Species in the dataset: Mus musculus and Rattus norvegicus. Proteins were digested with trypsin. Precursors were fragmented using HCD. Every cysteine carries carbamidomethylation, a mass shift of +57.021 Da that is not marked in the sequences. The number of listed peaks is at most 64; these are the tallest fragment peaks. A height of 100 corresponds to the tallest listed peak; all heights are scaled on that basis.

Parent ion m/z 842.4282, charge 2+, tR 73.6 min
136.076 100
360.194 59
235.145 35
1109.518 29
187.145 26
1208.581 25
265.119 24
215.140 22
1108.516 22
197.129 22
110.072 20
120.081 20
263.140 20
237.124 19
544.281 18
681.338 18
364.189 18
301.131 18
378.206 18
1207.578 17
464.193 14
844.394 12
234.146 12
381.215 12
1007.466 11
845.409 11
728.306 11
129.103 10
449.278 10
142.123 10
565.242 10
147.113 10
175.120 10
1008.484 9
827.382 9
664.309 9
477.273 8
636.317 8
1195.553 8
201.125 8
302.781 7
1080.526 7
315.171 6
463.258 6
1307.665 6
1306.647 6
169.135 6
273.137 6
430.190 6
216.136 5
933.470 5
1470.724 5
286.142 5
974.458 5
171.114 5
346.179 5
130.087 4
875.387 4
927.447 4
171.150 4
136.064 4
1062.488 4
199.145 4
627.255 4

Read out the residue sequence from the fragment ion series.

The neutral mass is 1682.842 Da for the 2+ precursor at m/z 842.4282.

y ladder (C-terminus first), start = water + proton (19.018):
y1 147.113: +128.095 = K
y2 234.146: +87.033 = S
y3 381.215: +147.069 = F
y4 544.281: +163.066 = Y
y5 681.338: +137.057 = H
y7 1007.466: +326.128 = a gap consistent with Y + Y
y8 1108.516: +101.050 = T
y9 1207.578: +99.062 = V
y10 1306.647: +99.069 = V
Final y -> MH+: 377.20 = a gap that this step does not resolve

Reading from the N-terminal end, the b series starts at a proton (1.007):
b2 215.140: +214.133 = a gap that could be L/I + T
b3 378.206: +163.066 = Y
b4 477.273: +99.067 = V

So far the sequence reads [gap 214.133]YVVT[gap 326.128]HYFSK, with masses in place of the unread parts.

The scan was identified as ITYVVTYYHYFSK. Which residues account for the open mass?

IT weighs 214.132, for the gap of 214.133.
YY weighs 326.127, for the gap of 326.128.
The whole peptide comes to 1682.834 Da, against 1682.842 measured.

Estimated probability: 99%
Peaks accounted for:
* 147.11 = y1
* 234.15 = y2
* 381.22 = y3
* 544.28 = y4
* 681.34 = y5
* 1007.47 = y7
* 1108.52 = y8
* 1207.58 = y9
* 1306.65 = y10
* 215.14 = b2
* 378.21 = b3
* 477.27 = b4
* 129.10 = y1-H2O
* 130.09 = y1-NH3
* 216.14 = y2-H2O
* 364.19 = y3-NH3
* 664.31 = y5-NH3
* 827.38 = y6-NH3
* 197.13 = b2-H2O
* 360.19 = b3-H2O
* 187.15 = a2
* 449.28 = a4
* 171.15 = VV-CO internal
* 199.15 = VV internal
* 201.13 = VT internal
* 235.15 = YV-CO internal
* 237.12 = TY-CO internal
* 263.14 = YV internal
* 265.12 = TY internal
* 273.14 = YH-CO internal
* 301.13 = YH internal
* 463.26 = TYVV internal
* 464.19 = YYH internal
* 565.24 = TYYH internal
* 627.26 = YYHY internal
* 110.07 = imm(H)
* 120.08 = imm(F)
* 136.08 = imm(Y)
* 1109.52 = y8 M+1